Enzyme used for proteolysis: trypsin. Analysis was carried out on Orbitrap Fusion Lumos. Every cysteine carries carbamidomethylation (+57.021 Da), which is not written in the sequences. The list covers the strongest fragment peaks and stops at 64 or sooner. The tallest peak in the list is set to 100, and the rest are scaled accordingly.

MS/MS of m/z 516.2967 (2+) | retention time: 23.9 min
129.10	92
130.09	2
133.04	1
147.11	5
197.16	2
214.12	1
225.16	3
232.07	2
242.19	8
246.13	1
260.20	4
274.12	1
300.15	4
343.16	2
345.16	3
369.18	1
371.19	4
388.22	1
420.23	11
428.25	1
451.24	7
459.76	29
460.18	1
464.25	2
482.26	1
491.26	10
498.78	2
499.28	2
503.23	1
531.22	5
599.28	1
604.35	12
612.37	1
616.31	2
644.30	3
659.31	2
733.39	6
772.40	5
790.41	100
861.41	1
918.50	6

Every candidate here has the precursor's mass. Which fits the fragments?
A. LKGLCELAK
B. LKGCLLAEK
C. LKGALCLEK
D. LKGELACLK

D
Matches among the b and y ions: 6 for A, 6 for B, 6 for C and 13 for D.

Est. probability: 0.99
Peak annotations:
mz,ion
129.10,y1-H2O
130.09,y1-NH3
133.04,imm. C(cam)
147.11,y1
225.16,b2-NH3
232.07,int AC
242.19,b2
246.13,int CL-CO
260.20,y2
274.12,int CL
300.15,int GEL
345.16,int LAC
371.19,int GELA
420.23,y3
428.25,b4
451.24,y8-NH3^2
459.76,y8^2
491.26,y4
604.35,y5
612.37,b6
733.39,y6
772.40,b7
790.41,y7
918.50,y8